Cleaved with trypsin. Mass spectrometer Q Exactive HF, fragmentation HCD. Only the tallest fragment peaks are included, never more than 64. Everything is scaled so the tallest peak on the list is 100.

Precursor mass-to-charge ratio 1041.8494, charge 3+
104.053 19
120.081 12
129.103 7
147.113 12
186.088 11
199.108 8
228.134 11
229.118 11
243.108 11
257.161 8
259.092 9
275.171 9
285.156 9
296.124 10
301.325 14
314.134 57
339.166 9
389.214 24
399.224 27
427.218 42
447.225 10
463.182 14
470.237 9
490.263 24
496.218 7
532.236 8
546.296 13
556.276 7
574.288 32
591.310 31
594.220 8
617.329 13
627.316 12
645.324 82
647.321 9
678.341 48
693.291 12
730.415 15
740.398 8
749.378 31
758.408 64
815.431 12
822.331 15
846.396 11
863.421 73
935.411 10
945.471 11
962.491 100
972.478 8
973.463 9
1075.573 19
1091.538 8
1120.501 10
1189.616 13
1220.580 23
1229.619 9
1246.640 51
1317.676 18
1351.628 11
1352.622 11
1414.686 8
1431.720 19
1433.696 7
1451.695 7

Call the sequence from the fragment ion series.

Given a precursor m/z of 1041.8494 and a charge of 3+, the neutral mass equals 3122.526 Da.

y series, C-terminal residue first, counted from water plus a proton (19.018):
y1 147.113: +128.095 = K
y2 275.171: +128.058 = Q
y3 389.214: +114.043 = N
y4 490.263: +101.049 = T
y5 591.310: +101.047 = T
y6 678.341: +87.031 = S
y7 749.378: +71.037 = A
y8 863.421: +114.043 = N
y10 1075.573: +212.152 = a gap that may be L/I + V (this step gives no order)
y11 1189.616: +114.043 = N
y12 1246.640: +57.024 = G
y13 1317.676: +71.036 = A
y14 1431.720: +114.044 = N
Gap from the last y ion to MH+: 1691.81 = a stretch that the mass alone does not identify

b series, read from the N-terminus, beginning at a proton (1.007):
b2 199.108: +198.101 = a gap that may be P + T (this step gives no order)
b3 314.134: +115.026 = D
b4 427.218: +113.084 = L/I
b5 574.288: +147.070 = F
b6 645.324: +71.036 = A
b7 758.408: +113.084 = L/I
b8 815.431: +57.023 = G
b9 962.491: +147.060 = F
b10 1091.538: +129.047 = E
b11 1220.580: +129.042 = E
b12 1351.628: +131.048 = M

Given the precursor mass, the b ion at 1351.628 and the y ion at 1431.720 break bonds that are 341.19 apart: a stretch that the mass alone does not identify

Reading, N- to C-terminus: <198.101>DLFALGFEEM<341.19>NAGN<212.152>NASTTNQK (unresolved stretches are given as masses). Mass does not tell L from I, so L stands for either.

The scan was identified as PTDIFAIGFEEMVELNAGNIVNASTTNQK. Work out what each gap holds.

Gap 198.101 -> PT (198.100)
Gap 341.19 -> VEL (341.195)
Gap 212.152 -> IV (212.152)
Its calculated mass is 3122.523 Da, and the precursor gives 3122.526.

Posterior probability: 98%
Fragment assignments: Imm-M (104.053), Imm-F (120.081), y1-H2O (129.103), y1 (147.113), int. NA (186.088), b2 (199.108), int. LN (228.134), int. DI (229.118), int. NQ (243.108), y2-H2O (257.161), int. EE (259.092), y2 (275.171), int. GNI (285.156), b3-H2O (296.124), b3 (314.134), y3 (389.214), a4 (399.224), b4 (427.218), int. DIFA (447.225), int. GFEE (463.182), y4 (490.263), a5 (546.296), b5-H2O (556.276), b5 (574.288), y5 (591.310), a6 (617.329), b6-H2O (627.316), b6 (645.324), y6 (678.341), a7 (730.415), b7-H2O (740.398), y7 (749.378), b7 (758.408), b8 (815.431), y8-NH3 (846.396), y8 (863.421), y9-NH3 (945.471), b9 (962.491), y10 (1075.573), b10 (1091.538), y11 (1189.616), b11 (1220.580), y12-NH3 (1229.619), y12 (1246.640), y13 (1317.676), b12 (1351.628), b12 isotope (1352.622), y14-NH3 (1414.686), y14 (1431.720)